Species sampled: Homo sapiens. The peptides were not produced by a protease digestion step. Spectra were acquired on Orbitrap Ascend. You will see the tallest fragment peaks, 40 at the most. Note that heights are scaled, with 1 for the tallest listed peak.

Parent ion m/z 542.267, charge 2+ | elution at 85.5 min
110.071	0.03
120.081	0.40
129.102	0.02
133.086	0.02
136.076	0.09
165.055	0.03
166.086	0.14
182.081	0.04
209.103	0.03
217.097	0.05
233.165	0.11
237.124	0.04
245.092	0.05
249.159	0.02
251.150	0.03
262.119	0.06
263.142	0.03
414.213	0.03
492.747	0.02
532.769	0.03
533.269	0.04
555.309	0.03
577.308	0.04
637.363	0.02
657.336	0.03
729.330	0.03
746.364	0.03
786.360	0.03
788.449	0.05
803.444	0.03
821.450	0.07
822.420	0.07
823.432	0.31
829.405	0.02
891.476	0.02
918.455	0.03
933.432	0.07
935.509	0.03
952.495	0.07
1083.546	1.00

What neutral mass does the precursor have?
Mass (neutral) 1082.519 Da, computed as (m/z − 1.00728) × 2.

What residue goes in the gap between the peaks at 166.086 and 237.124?
For a gap of 71.038, the match is alanine (A), with residue mass 71.037.

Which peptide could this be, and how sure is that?
FNYLHATAF (prob. 99%)

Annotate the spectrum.
120.081 is immonium F | 166.086 is y1 | 136.076 is immonium Y | 822.420 is y7 | 262.119 is b2 | 245.092 is b2-NH3 | 237.124 is y2 | 746.364 is b6 | 110.071 is immonium H | 918.455 is b8 | 414.213 is internal YLH | 729.330 is b6-NH3 | 829.405 is b7-H2O

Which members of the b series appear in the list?
b2, b6 and b8.

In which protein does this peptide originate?
Cytochrome b-c1 complex subunit 1, mitochondrial (UQCRC1, P31930), residues 184 to 192.